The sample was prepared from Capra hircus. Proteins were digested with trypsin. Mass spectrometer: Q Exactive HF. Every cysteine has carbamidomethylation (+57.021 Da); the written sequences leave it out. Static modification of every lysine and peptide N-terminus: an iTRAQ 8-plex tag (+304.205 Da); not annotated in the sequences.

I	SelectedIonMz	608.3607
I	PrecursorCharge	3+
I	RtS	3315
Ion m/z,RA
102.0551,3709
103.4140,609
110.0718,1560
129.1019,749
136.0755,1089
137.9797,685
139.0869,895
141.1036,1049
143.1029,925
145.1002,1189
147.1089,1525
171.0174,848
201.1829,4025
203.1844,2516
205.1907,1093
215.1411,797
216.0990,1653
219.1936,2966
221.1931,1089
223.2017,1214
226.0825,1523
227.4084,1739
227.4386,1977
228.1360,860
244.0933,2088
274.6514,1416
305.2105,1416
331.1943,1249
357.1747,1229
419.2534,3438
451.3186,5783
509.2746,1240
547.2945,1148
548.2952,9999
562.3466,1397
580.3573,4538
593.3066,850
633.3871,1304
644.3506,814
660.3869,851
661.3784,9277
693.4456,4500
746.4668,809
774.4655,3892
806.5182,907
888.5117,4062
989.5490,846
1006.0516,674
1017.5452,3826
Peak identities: [(451.3186, "y1 +K"), (580.3573, "y2 +E"), (693.4456, "y3 +L"), (806.5182, "y4 +I"), (419.2534, "b1 +N"), (548.2952, "b2 +E"), (661.3784, "b3 +L"), (774.4655, "b4 +L"), (888.5117, "b5 +N"), (1017.5452, "b6 +E"), (562.3466, "y2-H2O"), (644.3506, "b3-NH3"), (633.3871, "a3"), (746.4668, "a4"), (989.5490, "a6"), (216.0990, "NE-CO internal"), (226.0825, "NE-H2O internal"), (244.0933, "NE internal"), (357.1747, "LNE internal"), (102.0551, "Imm-E"), (305.2105, "intact tag")]
Best match: NELLNEILEK, probability 0.99
Cleavages seen: 9 of 9 | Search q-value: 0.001 | Neutral mass: 1822.060 Da | Order taken from the database: none